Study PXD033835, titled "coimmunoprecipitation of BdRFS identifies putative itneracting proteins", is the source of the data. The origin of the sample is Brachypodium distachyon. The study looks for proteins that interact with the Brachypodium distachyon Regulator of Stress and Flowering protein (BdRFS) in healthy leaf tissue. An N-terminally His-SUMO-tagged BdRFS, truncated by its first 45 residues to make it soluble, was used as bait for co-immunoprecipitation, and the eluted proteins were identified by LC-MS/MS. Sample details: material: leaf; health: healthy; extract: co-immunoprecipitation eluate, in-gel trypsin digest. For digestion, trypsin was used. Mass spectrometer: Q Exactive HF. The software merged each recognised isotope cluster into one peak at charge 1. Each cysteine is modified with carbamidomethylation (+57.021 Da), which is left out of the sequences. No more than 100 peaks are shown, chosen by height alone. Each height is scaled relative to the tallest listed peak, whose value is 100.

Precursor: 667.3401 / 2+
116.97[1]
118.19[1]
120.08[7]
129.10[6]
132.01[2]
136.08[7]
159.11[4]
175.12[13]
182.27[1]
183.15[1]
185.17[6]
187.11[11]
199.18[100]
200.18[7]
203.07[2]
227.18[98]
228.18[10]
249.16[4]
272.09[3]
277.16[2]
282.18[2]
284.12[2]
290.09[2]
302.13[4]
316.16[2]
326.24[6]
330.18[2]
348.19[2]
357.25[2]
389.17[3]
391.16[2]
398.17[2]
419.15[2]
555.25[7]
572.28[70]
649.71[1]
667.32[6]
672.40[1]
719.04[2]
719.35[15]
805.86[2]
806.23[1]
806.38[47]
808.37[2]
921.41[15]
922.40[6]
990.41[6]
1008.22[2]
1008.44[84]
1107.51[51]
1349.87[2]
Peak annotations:
ion	m/z
immonium F	120.08
VS-CO internal	159.11
y1	175.12
VS internal	187.11
a2	199.18
a2 13C	200.18
SD internal	203.07
b2	227.18
b2 13C	228.18
VSD-H2O internal	284.12
VSD internal	302.13
b3	326.24
VSDS internal	389.17
PGNE internal	398.17
y5-NH3	555.25
y5	572.28
y6	719.35
y7	806.38
y8	921.41
y9	1008.44
y10	1107.51
Candidates, best first:
  LLVSDSFPGNER - firm
Mods: none
Theoretical neutral mass: 1332.6674 Da
Precursor error: -1.3 ppm
Cleavages seen: 7 of 11
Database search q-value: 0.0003